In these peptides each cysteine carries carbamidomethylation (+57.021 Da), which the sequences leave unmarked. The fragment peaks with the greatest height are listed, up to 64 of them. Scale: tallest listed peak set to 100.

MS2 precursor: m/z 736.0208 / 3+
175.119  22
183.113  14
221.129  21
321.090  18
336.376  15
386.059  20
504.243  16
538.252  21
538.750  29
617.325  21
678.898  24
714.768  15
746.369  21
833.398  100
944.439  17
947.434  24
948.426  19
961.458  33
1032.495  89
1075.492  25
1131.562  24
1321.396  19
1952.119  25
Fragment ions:
y7: 833.398
y9: 1032.495
y8: 961.458
b8: 1075.492
y10: 1131.562
b7: 947.434
y1: 175.119
y5: 617.325
b8^2+: 538.252
y6: 746.369
y8-17: 944.439
y4: 504.243
Proposed peptide: ENYRQQQQVAQSEIEEAR
Est. probability: 0.99
Calculated monoisotopic mass: 2205.0410 Da | Precursor mass error: -0.2 ppm | Explained intensity: 65% | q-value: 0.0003 | Source protein: Slr6042 protein (slr6042, Q6YRW2) | Position in protein: 153-170 | Protein's organism: Synechocystis sp. | Residues the ladder does not order: E1-Q7, E15-A17

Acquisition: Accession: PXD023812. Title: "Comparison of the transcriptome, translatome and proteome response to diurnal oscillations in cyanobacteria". Organism: Synechocystis sp. PCC 6803 substr. GT-I. The sample: strain: PCC 6803 substrain GT-I; material: cells; medium: BG-11; setting: turbidostat photobioreactor, artificial day-night light regime, 7% CO2. Digestion protease: trypsin. Spectra from Q Exactive HF, fragmentation method HCD.